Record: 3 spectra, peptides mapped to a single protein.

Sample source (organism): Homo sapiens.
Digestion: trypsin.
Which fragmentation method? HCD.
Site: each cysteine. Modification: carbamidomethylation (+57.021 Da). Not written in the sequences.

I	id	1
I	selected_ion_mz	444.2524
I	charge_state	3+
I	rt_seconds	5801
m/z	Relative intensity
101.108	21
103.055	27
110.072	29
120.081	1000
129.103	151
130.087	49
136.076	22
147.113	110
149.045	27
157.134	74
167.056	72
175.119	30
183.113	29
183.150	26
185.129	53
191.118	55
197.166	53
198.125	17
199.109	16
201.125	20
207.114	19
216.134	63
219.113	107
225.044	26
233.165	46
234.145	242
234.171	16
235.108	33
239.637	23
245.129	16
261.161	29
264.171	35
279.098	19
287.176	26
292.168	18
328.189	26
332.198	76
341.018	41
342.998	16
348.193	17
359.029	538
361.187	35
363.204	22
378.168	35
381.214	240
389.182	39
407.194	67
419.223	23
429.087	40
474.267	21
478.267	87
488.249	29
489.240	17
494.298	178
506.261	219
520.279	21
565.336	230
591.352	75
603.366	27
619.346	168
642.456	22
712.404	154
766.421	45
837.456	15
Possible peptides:
1. KYDVLFALFSK (prob. 99%)
Fragment assignments: 101.108 a1 | 120.081 F immonium | 129.103 y1-H2O | 130.087 y1-NH3 | 136.076 Y immonium | 147.113 y1 | 157.134 int. AL-CO | 185.129 int. AL | 191.118 int. FA-CO | 207.114 int. FS-CO | 216.134 y2-H2O | 219.113 int. FA | 233.165 int. LF-CO | 234.145 y2 | 234.171 int. LF-CO isotope | 235.108 int. FS | 261.161 int. LF | 264.171 a2 | 279.098 int. YD | 292.168 b2 | 328.189 int. DVL | 332.198 int. LFA | 348.193 y6-NH3(2+) | 363.204 y3-H2O | 378.168 int. YDV | 381.214 y3 | 389.182 b3-H2O | 407.194 b3 | 478.267 a4 | 488.249 b4-H2O | 489.240 b4-NH3 | 494.298 y4 | 506.261 b4 | 565.336 y5 | 591.352 a5 | 619.346 b5 | 712.404 y6 | 766.421 b6 | 837.456 b7

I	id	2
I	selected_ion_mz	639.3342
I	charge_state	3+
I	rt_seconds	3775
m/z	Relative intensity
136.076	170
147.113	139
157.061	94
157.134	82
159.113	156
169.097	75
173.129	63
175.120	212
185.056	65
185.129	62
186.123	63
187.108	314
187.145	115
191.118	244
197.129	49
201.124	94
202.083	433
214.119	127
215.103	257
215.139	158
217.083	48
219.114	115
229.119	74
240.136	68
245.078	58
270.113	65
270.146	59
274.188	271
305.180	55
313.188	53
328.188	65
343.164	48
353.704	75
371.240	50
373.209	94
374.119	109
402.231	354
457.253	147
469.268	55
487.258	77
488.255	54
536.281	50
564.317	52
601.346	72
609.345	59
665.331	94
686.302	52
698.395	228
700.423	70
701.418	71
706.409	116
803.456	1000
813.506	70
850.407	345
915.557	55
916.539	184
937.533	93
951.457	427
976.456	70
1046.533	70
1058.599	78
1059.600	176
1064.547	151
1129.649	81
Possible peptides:
1. SNLDEEVNVIPPHTPVR (prob. 99%)
Fragment assignments: 175.120 y1 | 185.056 b2-NH3 | 186.123 y3(2+) | 202.083 b2 | 274.188 y2 | 305.180 y5(2+) | 313.188 int. VNV | 343.164 int. NLD | 353.704 y6(2+) | 371.240 y3 | 374.119 int. DEE | 402.231 y7(2+) | 609.345 y5 | 706.409 y6 | 803.456 y7 | 916.539 y8 | 1129.649 y10

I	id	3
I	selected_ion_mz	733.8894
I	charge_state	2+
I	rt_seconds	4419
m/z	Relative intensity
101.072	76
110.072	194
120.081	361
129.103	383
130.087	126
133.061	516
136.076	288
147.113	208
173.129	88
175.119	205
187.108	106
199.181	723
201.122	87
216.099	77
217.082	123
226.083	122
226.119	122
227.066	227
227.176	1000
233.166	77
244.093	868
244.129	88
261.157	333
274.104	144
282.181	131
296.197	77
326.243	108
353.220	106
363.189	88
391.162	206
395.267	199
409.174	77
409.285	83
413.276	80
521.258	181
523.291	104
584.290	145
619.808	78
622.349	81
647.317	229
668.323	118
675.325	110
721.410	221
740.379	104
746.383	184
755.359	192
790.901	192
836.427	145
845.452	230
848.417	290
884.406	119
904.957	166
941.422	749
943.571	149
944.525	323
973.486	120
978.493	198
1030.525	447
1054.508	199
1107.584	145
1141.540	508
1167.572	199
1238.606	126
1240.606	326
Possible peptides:
1. ILVSIGESFGTSEK (prob. 99%)
Fragment assignments: 120.081 F immonium | 129.103 y1-H2O | 130.087 y1-NH3 | 147.113 y1 | 199.181 a2 | 227.176 b2 | 274.104 int. GES | 326.243 b3 | 363.189 y3 | 395.267 b4-H2O | 413.276 b4 | 521.258 y5 | 668.323 y6 | 755.359 y7 | 884.406 y8 | 941.422 y9 | 1054.508 y10 | 1141.540 y11 | 1240.606 y12
Likely interfering peptide: DQFLDTLQAHGHDVNSFVR [z=3] - 175.119 y1 | 244.093 b2 | 391.162 b3 | 836.427 y7 | 973.486 y8 | 1167.572 y10 | 1238.606 y11

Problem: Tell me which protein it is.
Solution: Retinoblastoma-associated protein (RB1, P06400).

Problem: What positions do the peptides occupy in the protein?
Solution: KYDVLFALFSK (154-164), SNLDEEVNVIPPHTPVR (360-376), ILVSIGESFGTSEK (831-844).

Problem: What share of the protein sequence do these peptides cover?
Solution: 5% coverage, from 42 of 928 residues.